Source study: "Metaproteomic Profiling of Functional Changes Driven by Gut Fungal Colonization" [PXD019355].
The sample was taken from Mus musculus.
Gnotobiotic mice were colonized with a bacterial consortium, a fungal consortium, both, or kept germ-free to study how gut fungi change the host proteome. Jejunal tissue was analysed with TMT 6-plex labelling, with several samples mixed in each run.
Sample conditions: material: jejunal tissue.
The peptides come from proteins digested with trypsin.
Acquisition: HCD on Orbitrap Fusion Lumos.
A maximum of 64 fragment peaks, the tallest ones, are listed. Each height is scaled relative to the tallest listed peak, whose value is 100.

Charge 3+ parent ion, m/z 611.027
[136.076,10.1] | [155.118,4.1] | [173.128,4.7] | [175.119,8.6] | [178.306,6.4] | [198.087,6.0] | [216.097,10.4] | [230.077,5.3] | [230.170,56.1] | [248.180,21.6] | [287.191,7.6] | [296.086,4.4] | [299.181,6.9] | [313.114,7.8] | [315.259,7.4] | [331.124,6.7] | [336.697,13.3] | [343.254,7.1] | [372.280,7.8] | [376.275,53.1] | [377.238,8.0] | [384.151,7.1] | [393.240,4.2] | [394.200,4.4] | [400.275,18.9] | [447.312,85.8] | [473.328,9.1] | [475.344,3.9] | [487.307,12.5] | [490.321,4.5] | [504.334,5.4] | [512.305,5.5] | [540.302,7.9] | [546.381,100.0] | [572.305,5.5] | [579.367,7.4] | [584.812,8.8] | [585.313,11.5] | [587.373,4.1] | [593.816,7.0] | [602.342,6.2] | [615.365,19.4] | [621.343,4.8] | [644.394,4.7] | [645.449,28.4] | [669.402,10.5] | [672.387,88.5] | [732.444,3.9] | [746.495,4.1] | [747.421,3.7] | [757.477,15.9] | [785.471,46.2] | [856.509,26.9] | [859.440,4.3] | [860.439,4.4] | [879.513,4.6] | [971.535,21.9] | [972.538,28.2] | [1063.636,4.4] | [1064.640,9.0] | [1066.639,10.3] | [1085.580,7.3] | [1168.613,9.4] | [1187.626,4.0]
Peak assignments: 198.09 (internal SQ-18), 216.10 (internal SQ), 230.08 (internal DN), 230.17 (whole tag), 287.19 (b1), 313.11 (internal DNT-18), 331.12 (internal DNT), 372.28 (a2), 376.28 (y1), 400.28 (b2), 447.31 (y2), 487.31 (b3), 546.38 (y3), 587.37 (a4), 615.37 (b4), 644.39 (a5), 645.45 (y4), 672.39 (b5), 746.50 (y5), 757.48 (a6), 785.47 (b6), 856.51 (b7), 971.54 (b8), 1085.58 (b9), 1168.61 (b10-18)
Best hit: (+229.16)-GISQGLADNTVVAK(+229.16)
Match confidence: almost certain, 99%
Next best: none found
Monoisotopic mass: 1830.0617 Da; Matched intensity: 69%; Cleavages seen: 13 of 13; Protein's organism: Mus musculus; Peptide ends: one end was not made by the enzyme; Stretches of unproven order: none